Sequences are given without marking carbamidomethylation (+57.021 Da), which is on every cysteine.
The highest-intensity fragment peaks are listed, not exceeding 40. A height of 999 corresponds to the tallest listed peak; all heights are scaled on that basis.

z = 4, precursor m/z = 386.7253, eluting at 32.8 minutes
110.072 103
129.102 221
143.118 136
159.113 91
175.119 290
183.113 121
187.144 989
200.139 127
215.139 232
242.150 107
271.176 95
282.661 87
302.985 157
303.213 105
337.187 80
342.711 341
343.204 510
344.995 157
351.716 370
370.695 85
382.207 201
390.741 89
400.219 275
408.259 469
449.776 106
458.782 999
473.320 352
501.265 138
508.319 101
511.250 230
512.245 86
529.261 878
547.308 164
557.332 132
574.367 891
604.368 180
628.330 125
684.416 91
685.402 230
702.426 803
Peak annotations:
| m/z | ion |
|---|---|
| 175.119 | y1 |
| 183.113 | b2-NH3 |
| 187.144 | TL-CO internal |
| 200.139 | b2 |
| 215.139 | TL internal |
| 242.150 | LQ internal |
| 271.176 | b3 |
| 303.213 | y2 |
| 342.711 | y6-H2O^2 |
| 343.204 | y6-NH3^2 |
| 351.716 | y6^2 |
| 382.207 | b4-H2O |
| 400.219 | b4 |
| 408.259 | y7^2 |
| 449.776 | y8-H2O^2 |
| 458.782 | y8^2 |
| 473.320 | y4 |
| 501.265 | a5 |
| 508.319 | y9^2 |
| 511.250 | b5-H2O |
| 529.261 | b5 |
| 574.367 | y5 |
| 628.330 | b6 |
| 684.416 | y6-H2O |
| 685.402 | y6-NH3 |
| 702.426 | y6 |
Peptide candidates:
1. KAAEEVTLQTGIKR	0.99
Molecular formula: C66H118N20O22
Precursor error: -0.6 ppm
Matched intensity: 84%
Source protein: Methionine synthase (MTR, Q99707)
Location: 127-140
Neutral mass: 1542.872 Da

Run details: Sample: Homo sapiens. Proteolysis was carried out with trypsin. Fragmentation | HCD.